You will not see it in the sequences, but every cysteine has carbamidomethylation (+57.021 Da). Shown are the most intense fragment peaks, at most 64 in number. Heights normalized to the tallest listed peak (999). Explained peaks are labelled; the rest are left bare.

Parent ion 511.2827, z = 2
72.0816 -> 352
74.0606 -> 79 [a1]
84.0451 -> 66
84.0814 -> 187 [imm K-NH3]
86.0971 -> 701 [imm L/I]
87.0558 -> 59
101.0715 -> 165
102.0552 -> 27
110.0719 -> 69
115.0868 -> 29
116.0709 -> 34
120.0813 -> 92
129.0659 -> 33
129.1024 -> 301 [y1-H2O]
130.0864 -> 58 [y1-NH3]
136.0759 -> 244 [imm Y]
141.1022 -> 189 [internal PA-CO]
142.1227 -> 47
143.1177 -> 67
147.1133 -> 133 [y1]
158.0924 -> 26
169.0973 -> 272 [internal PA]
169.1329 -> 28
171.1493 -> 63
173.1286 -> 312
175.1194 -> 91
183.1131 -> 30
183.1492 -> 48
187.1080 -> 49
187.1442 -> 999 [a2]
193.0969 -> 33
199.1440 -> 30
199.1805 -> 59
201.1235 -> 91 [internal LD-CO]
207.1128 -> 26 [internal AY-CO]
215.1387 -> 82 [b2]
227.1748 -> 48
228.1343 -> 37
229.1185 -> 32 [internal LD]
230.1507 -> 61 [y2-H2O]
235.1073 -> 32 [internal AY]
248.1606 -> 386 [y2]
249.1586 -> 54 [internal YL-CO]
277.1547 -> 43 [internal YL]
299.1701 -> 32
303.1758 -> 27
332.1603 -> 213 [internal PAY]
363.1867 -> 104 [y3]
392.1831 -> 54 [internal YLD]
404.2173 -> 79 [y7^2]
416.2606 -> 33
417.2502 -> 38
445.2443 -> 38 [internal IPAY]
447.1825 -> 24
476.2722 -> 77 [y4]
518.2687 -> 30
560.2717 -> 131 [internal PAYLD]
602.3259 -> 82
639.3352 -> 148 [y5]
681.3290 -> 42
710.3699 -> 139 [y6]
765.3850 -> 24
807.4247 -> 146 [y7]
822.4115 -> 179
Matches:
* TIPAYLDTK	near certain, 99%
PTMs: none
Molecular formula: C47H76N10O15
Calculated mass: 1020.5492 Da
Error: +1.6 ppm
Cleavages seen: 7 of 8
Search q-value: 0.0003
Measured neutral mass: 1020.551 Da

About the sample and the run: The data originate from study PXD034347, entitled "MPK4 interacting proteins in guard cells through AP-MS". Sample species: Arabidopsis thaliana. The sample was digested using trypsin. The measurements used Q Exactive as the mass spectrometer and HCD for fragmentation.